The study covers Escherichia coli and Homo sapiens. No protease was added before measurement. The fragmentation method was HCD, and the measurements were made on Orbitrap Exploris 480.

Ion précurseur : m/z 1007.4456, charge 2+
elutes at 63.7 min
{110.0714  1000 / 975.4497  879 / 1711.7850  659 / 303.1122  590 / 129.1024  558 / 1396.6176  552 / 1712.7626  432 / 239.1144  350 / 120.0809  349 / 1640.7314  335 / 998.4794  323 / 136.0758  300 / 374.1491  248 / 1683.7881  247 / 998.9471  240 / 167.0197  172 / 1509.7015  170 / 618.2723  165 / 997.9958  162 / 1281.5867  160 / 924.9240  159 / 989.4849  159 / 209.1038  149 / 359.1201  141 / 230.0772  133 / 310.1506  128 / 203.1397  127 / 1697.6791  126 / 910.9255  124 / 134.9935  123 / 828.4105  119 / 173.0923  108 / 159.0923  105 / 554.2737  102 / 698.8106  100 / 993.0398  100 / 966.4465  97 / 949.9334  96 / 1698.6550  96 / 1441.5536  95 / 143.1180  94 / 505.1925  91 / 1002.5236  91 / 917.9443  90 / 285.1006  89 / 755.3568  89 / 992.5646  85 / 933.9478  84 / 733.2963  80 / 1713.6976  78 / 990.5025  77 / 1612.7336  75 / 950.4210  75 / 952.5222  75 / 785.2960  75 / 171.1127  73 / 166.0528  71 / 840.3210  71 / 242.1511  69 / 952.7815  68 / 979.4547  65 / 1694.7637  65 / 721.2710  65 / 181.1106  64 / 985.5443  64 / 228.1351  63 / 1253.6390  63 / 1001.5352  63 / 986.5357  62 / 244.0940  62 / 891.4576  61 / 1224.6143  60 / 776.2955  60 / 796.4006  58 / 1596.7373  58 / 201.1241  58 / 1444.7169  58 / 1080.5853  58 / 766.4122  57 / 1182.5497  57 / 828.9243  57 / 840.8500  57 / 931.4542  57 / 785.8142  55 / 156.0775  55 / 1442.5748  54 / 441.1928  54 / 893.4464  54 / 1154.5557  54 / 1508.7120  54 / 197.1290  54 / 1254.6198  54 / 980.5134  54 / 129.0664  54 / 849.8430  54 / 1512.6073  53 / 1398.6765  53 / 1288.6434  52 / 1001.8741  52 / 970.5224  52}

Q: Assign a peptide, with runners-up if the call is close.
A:
1. DNEFGYSNRVVDLMAHM[+15.9949], probability 99%

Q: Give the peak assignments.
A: 110.0714 [imm. H]; 120.0809 [imm. F]; 136.0758 [imm. Y]; 166.0528 [y1]; 181.1106 [int. AH-CO]; 209.1038 [int. AH]; 230.0772 [b2]; 239.1144 [y2-CH4SO]; 244.0940 [int. NE]; 285.1006 [y2-H2O]; 303.1122 [y2]; 310.1506 [y3-CH4SO]; 359.1201 [b3]; 374.1491 [y3]; 441.1928 [y4-CH4SO]; 505.1925 [y4]; 554.2737 [y5-CH4SO]; 618.2723 [y5]; 698.8106 [b12^2]; 733.2963 [y6]; 755.3568 [b13^2]; 924.9240 [b16^2]; 931.4542 [y8]; 949.9334 [y16^2]; 975.4497 [precursor-CH4SO^2]; 998.9471 [precursor-NH3^2]; 1224.6143 [y11-CH4SO]; 1281.5867 [b11]; 1396.6176 [b12]; 1508.7120 [y13]; 1509.7015 [b13]; 1612.7336 [a14]; 1640.7314 [b14]; 1683.7881 [a15]; 1694.7637 [b15-NH3]; 1711.7850 [b15]